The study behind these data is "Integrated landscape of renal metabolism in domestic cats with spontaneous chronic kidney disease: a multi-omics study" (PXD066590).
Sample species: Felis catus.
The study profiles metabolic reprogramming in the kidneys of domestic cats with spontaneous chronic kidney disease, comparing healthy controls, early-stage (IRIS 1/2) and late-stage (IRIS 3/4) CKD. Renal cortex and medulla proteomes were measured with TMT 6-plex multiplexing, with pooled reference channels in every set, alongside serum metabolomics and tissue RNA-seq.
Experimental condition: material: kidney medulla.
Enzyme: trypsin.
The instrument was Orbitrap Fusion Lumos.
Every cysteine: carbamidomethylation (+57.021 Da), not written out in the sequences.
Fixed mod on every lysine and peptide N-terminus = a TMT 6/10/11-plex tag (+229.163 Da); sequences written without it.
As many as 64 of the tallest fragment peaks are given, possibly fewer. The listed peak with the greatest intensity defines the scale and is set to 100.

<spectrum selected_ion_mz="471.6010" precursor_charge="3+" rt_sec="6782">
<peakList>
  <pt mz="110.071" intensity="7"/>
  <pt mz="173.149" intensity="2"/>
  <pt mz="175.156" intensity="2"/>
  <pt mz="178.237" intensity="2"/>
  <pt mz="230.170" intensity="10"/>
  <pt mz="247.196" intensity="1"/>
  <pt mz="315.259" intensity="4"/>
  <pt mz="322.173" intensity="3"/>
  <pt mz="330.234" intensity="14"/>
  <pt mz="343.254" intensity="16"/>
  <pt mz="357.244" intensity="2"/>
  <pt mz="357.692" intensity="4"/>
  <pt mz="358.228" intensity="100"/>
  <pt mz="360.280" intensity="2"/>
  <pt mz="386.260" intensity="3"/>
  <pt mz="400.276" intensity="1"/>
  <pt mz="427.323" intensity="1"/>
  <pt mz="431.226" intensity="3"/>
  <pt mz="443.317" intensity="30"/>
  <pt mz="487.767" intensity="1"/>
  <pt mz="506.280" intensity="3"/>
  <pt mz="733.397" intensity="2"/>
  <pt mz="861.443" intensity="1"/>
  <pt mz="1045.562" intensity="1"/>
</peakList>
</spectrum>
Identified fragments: 506.280 -> b2, 322.173 -> b3^2+, 357.692 -> b4^2+, 861.443 -> b5, 431.226 -> b5^2+, 487.767 -> b6^2+, 1045.562 -> b7, 110.071 -> immonium H, 230.170 -> tag ion
Top candidate: FEHAFLAHVI
Conf.: 90%
PTMs: only the fixed ones
Elemental formula: C66[13C]4H102N15[15N]O15
Calculated mass: 1411.7815 Da
Precursor mass error: -0.2 ppm
Share of listed intensity explained: 15%
Cleavages seen: 6 of 9
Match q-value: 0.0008
Protein: ATP synthase subunit alpha (ATP5F1A, A0ABI7YD11)
Taxon: Felis catus
Measured neutral mass: 1411.781 Da
Order not shown by the fragments: F1-E2, H8-I10